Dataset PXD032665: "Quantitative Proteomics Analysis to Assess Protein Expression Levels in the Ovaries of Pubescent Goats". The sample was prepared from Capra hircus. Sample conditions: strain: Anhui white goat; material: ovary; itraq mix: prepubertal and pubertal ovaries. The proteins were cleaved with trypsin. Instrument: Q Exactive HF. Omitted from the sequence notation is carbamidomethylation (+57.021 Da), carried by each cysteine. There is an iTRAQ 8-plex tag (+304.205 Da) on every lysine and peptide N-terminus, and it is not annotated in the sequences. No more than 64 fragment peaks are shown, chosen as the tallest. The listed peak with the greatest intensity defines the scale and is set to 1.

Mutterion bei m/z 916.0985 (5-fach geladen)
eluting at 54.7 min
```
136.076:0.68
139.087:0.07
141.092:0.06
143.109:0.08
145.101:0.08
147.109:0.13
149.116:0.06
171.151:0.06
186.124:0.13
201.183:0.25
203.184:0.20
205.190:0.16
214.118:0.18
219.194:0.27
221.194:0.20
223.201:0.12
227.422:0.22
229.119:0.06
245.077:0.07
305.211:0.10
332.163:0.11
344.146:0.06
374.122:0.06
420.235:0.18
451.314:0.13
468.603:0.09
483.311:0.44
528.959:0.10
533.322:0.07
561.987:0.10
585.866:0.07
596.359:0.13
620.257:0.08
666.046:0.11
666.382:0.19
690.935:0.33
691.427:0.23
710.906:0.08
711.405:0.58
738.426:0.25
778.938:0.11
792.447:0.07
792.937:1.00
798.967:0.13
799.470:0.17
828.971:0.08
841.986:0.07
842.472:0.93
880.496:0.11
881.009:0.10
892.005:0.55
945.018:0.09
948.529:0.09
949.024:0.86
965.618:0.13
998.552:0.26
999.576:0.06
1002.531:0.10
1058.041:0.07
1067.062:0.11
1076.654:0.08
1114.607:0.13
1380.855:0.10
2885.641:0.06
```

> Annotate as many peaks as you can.
y1 +K (451.314), y4 +GTE (738.426), y5++ +K (585.866), y7 +PL (1380.855), y7++ (690.935), y9++ +SE (798.967), y10++ +Y (880.496), y11++ +E (945.018), y12++ +D (1002.531), y13++ +E (1067.062), b1 +D (420.235), b2 +L (533.322), b3 +K (965.618), b3++ (483.311), b5++ +PE (596.359), b7++ +TE (711.405), b8++ +Y (792.937), b9++ +V (842.472), b10++ +V (892.005), b11++ +N (949.024), b12++ +V (998.552), y13-H2O++ (1058.041), b14-H2O++ (1114.607), internal-VN-CO (186.124), internal-VN (214.118), internal-VE (229.119), internal-ED (245.077), internal-VED (344.146), internal-PETEY (620.257), immonium Y (136.076), whole tag (305.211), y9++ iso1 (799.470)

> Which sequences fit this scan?
DLKPETEYVVNVYSVVEDEYSEPLKGTEK
P(correct): 99%

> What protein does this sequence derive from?
Collagen type XII alpha 1 chain (COL12A1, A0A452F8J7), residues 1440 to 1468; it is shared, with other genes numbering 2.

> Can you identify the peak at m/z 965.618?
What appears at m/z 965.618 is b3, namely the first 3 residues (DLK), charge 1+.

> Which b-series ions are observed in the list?
b1, b2, b3, b5, b7, b8, b9, b10, b11 and b12.